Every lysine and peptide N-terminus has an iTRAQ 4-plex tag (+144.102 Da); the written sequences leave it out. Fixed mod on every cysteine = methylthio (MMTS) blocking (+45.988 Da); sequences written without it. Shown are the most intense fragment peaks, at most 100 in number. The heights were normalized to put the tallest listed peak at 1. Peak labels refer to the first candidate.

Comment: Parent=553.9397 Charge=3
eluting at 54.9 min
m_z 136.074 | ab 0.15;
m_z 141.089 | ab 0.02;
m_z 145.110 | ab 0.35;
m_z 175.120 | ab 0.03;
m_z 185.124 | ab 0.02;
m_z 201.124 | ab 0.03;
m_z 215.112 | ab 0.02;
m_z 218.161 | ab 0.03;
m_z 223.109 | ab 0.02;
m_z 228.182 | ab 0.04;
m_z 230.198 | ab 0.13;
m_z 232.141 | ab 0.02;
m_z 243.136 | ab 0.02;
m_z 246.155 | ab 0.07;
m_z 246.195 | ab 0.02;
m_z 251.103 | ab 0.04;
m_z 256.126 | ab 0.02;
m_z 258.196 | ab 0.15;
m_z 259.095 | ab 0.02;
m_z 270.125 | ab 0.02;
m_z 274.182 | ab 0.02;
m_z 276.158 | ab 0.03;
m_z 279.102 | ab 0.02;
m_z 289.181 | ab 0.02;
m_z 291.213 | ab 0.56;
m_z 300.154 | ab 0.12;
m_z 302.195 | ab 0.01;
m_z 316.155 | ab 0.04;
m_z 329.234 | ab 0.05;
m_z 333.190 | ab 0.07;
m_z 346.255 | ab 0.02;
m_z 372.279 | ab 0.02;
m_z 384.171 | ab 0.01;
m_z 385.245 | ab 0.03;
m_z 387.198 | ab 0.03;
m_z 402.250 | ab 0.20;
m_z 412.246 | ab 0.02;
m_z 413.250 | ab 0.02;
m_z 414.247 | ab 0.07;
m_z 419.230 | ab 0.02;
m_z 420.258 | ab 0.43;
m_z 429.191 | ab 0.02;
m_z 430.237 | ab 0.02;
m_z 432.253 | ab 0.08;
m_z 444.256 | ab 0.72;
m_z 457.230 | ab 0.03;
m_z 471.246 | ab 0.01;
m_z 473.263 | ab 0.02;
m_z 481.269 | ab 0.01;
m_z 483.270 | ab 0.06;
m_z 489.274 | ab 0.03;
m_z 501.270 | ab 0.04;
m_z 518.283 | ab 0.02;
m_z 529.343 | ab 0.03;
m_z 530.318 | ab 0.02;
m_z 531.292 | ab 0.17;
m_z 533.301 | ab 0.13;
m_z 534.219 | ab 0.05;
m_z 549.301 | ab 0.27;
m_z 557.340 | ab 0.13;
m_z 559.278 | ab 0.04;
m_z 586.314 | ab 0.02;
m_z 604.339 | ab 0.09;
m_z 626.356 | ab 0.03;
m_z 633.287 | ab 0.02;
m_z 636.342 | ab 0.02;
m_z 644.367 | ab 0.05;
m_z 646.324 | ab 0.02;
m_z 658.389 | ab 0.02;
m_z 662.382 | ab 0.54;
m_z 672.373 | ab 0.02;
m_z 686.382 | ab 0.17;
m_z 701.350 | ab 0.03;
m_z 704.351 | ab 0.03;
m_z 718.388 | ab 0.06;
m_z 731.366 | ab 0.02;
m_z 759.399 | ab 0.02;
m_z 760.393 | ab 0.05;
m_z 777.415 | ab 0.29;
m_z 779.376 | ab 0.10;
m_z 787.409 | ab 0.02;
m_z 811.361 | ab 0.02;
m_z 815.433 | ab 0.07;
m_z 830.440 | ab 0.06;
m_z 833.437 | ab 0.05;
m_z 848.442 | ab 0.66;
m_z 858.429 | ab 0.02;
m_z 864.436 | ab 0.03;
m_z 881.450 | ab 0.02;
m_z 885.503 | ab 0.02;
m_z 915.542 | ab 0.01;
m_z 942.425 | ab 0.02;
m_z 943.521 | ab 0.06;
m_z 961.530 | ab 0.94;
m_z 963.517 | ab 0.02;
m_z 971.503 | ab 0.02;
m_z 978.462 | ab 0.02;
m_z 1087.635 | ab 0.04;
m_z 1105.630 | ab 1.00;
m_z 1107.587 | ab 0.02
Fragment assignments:
| m/z | ion |
|---|---|
| 175.12 | y1 +R |
| 232.14 | y2 +G |
| 333.19 | y3 +T |
| 432.25 | y4 +V |
| 533.30 | y5 +T |
| 604.34 | y6 +A |
| 718.39 | y7 +N |
| 881.45 | y8 +Y |
| 246.16 | b1 +T |
| 414.25 | b3 +PA |
| 501.27 | b4 +S |
| 779.38 | b6 +YD |
| 942.43 | b7 +Y |
| 215.11 | y2-17 |
| 316.16 | y3-17 |
| 701.35 | y7-17 |
| 864.44 | y8-17 |
| 978.46 | y9-18 |
| 483.27 | b4-18 |
| 646.32 | b5-18 |
| 218.16 | a1 |
| 136.07 | Y immonium |
| 145.11 | tag ion |
Match: TPASYDYNATVTGR
Posterior probability: 90%
Other contenders: none
PTMs: only the fixed ones
Calculated mass: 1658.8022 Da
Mass error: -3.0 ppm
Explained intensity: 16%
Backbone bonds with an ion: 11 of 13
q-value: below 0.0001
Source protein: Fructose-1,6-bisphosphate aldolase (DN052_12450, A0A2W1K0W2)
Position in protein: 114-127
Neutral mass: 1658.797 Da
Probable co-eluting peptide: LADLEEK/2 at m/z 553.32, with y1 291.21, b2 329.23, y2 420.26, b3 444.26, y3 549.30, b4 557.34, y4 662.38, b5 686.38, y5 777.42

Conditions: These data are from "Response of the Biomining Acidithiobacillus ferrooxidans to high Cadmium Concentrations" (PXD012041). Sample organism: Acidithiobacillus ferrooxidans ATCC 53993. Experimental condition: strain: ATCC 53993; material: cells; itraq mix: control (114), adapted to 100 mM CdSO4 (115), 60 min shock in 75 mM CdSO4 (116). Proteins were subjected to digestion with trypsin. Instrument for these spectra: TripleTOF 5600.